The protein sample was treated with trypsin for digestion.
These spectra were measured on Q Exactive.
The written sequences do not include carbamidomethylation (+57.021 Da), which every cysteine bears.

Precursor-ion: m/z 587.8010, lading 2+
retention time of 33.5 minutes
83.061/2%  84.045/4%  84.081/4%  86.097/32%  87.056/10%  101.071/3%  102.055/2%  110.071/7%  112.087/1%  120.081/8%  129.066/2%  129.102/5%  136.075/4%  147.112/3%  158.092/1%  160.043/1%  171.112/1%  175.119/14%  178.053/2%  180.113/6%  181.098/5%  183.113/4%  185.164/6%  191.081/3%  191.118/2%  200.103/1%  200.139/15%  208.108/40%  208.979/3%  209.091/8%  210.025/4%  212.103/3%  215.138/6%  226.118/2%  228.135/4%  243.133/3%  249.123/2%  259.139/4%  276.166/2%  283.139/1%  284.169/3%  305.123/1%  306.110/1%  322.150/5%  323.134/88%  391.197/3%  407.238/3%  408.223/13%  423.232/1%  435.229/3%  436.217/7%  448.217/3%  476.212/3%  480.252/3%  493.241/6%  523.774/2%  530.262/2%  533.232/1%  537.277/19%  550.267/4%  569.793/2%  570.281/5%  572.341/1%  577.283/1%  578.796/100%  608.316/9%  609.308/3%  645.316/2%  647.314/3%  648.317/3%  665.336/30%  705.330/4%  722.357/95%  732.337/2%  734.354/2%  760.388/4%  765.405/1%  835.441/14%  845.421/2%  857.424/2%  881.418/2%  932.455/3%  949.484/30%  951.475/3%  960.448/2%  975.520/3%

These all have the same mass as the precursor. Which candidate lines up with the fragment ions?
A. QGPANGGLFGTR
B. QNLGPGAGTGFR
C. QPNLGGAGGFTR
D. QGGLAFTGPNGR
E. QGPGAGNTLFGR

Option C.

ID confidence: 99%
Annotation:
578.80 → parent-H2O++
722.36 → y(8)
323.13 → b(3)-NH3
208.11 → b(2)-H2O
86.10 → L/I immonium
665.34 → y(7)
949.48 → y(10)
537.28 → y(5)
200.14 → int(NL-CO)
835.44 → y(9)
175.12 → y(1)
87.06 → N immonium
608.32 → y(6)
120.08 → F immonium
209.09 → b(2)-NH3
436.22 → b(4)-NH3
493.24 → b(5)-NH3
322.15 → b(3)-H2O
705.33 → y(8)-NH3
228.14 → int(NL)
259.14 → y(2)-NH3
84.05 → Q-NH3 immonium
480.25 → y(4)
212.10 → int(PN)
932.46 → y(10)-NH3
101.07 → a(1)
226.12 → b(2)
734.35 → b(9)-H2O
276.17 → y(2)
249.12 → int(FT)
881.42 → b(10)-H2O
523.77 → y(11)++
129.07 → int(GA)
158.09 → y(1)-NH3
112.09 → R-NH3 immonium
171.11 → int(LG)
423.23 → y(3)